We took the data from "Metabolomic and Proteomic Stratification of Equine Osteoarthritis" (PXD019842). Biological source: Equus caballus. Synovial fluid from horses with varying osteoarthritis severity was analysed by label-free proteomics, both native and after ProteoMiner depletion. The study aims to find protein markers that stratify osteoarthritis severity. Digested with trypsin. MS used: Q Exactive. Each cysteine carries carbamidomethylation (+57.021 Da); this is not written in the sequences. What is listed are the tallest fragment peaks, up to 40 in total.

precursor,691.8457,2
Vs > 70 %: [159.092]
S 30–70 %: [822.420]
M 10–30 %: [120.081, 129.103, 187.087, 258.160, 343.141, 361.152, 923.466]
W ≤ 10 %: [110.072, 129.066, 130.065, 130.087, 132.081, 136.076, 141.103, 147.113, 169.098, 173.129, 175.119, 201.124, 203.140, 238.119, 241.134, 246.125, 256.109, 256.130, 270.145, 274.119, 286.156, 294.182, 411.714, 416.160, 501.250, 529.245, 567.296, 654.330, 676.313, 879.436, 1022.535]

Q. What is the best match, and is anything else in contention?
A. {"SSWVTPASCLFK": "98%"}

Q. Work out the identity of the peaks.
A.
- y1+, 147.113
- y2+, 294.182
- y4+, 567.296
- y5+, 654.330
- y7+, 822.420
- y7++, 411.714
- y8+, 923.466
- y9+, 1022.535
- b3+, 361.152
- y1-H2O+, 129.103
- y1-NH3+, 130.087
- b3-H2O+, 343.141
- int(PA-CO), 141.103
- int(PA), 169.098
- int(VT-CO), 173.129
- int(VT), 201.124
- int(PAS-H2O), 238.119
- int(SW-CO), 246.125
- int(SW-H2O), 256.109
- int(PAS), 256.130
- int(WV-CO), 258.160
- int(TPA), 270.145
- int(SW), 274.119
- int(WV), 286.156
- int(PASC), 416.160
- int(PASCL), 529.245
- int(PASCLF), 676.313
- imm. F, 120.081
- imm. W, 159.092

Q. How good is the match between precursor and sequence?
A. The theoretical m/z is 691.8423, which gives an error of +4.9 ppm.

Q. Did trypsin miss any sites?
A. Missed cleavages: none.

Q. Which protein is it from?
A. IQ motif containing GTPase activating protein 2 (IQGAP2, F6V6L8), residues 619 to 630.

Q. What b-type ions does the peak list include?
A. b3.